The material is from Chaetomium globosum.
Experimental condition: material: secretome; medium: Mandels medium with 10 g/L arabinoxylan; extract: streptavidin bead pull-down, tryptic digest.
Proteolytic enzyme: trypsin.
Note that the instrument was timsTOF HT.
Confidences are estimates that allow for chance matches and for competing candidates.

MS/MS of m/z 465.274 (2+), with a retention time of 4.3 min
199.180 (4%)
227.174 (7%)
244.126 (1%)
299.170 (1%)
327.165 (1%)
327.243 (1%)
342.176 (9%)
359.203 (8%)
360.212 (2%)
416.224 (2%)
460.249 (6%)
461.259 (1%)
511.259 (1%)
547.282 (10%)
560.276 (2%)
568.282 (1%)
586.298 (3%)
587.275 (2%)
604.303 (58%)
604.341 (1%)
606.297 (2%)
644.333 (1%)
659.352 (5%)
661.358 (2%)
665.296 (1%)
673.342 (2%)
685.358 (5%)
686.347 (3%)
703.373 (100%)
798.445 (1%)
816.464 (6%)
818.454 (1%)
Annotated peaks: y7 (703.373), y6 (604.303), y5 (547.282), y3-NH3 (342.176), y3 (359.203), b2 (227.174), y8 (816.464), y4 (460.249), y7-H2O (685.358), a2 (199.180), y6-H2O (586.298), y7-NH3 (686.347), y6-NH3 (587.275), y8-H2O (798.445), internal VGS (244.126)
Potential peptides: {"LIVGSTPSR": 0.99}
Mods: none
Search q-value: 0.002
Protein: Beta-xylanase (CHGG_00030, Q2HIC4)
Residues: 226-234
Taxon: Chaetomium globosum
Precursor neutral mass: 928.533 Da
Residues the ladder does not order: P7-R9